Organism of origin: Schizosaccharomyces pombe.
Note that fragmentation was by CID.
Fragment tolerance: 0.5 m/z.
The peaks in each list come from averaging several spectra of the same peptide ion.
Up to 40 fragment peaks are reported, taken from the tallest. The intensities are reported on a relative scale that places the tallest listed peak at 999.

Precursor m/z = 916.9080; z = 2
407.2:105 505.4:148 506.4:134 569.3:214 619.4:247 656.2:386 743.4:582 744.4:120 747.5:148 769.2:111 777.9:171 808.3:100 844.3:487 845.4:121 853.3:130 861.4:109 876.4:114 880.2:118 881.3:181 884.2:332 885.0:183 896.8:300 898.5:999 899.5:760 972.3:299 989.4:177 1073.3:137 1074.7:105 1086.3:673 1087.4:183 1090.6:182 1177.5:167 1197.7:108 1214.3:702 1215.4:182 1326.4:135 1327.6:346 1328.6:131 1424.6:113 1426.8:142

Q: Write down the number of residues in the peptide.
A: 15 residues long.

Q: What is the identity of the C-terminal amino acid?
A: Arginine, i.e. R.

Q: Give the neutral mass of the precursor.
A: 1831.801 Da, calculated as (m/z − 1.00728) × 2.

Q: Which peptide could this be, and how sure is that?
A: MFQVIQNQTSSC[Carbamidomethyl]SM[Oxidation]R
Posterior probability: 99%
Could also be: -

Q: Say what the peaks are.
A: 407.2 -> b3, 569.3 -> y4, 619.4 -> b5, 656.2 -> y5, 743.4 -> y6, 744.4 -> y6 isotope, 747.5 -> b6, 777.9 -> y13^2, 844.3 -> y7, 845.4 -> y7 isotope, 861.4 -> b7, 972.3 -> y8, 989.4 -> b8, 1086.3 -> y9, 1087.4 -> y9 isotope, 1090.6 -> b9, 1177.5 -> b10, 1214.3 -> y10, 1215.4 -> y10 isotope, 1327.6 -> y11, 1328.6 -> y11 isotope, 1424.6 -> b12, 1426.8 -> y12

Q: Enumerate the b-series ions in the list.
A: b3, b5, b6, b7, b8, b9, b10 and b12.

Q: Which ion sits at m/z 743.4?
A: Ion: y6. m/z: 743.4. Corresponds to the last 6 residues (SSCSMR), charge 1+.

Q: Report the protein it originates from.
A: Small ribosomal subunit protein eS1B (rps102, O94438), residues 168 to 182.

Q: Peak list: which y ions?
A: y4, y5, y6, y7, y8, y9, y10, y11, y12 and y13.